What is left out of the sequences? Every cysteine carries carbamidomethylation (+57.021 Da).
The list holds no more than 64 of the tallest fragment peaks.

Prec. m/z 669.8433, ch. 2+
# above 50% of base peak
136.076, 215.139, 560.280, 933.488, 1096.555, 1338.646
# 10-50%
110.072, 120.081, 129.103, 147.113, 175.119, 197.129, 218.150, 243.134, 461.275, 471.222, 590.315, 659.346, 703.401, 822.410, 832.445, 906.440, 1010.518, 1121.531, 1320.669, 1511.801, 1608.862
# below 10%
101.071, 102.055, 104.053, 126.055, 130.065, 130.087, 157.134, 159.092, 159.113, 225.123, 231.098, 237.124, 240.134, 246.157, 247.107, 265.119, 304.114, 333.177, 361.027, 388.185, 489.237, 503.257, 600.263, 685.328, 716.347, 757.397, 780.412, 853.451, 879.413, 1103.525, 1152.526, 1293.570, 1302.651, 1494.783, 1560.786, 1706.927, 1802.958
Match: ELYTEIEKDAK [99%]
Modified residues: none; Theoretical neutral mass: 1337.6715 Da; Bond coverage: 9 of 10; Organism: Trypanosoma brucei; Measured neutral mass: 1337.672 Da; Order not shown by the fragments: E1-L2
Annotation:
102.06: a1
129.10: y1-H2O
130.09: y1-NH3
136.08: imm(Y)
147.11: y1
215.14: a2
218.15: y2
225.12: b2-H2O
231.10: internal TE
237.12: internal YT-CO
243.13: b2
247.11: internal YT-H2O
265.12: internal YT
333.18: y3
388.19: b3-H2O
461.28: y4
489.24: b4-H2O
590.32: y5
703.40: y6
832.45: y7
933.49: y8
1096.56: y9
1103.53: b9-H2O
1121.53: b9

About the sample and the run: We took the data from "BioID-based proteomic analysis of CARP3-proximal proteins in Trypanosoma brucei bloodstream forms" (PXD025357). Source species: Trypanosoma brucei. The sample: material: cells; time: bloodstream form. Proteolytic enzyme: trypsin. Instrument used: Q Exactive. Fragments with a clear isotope pattern were recalculated as singly charged ions.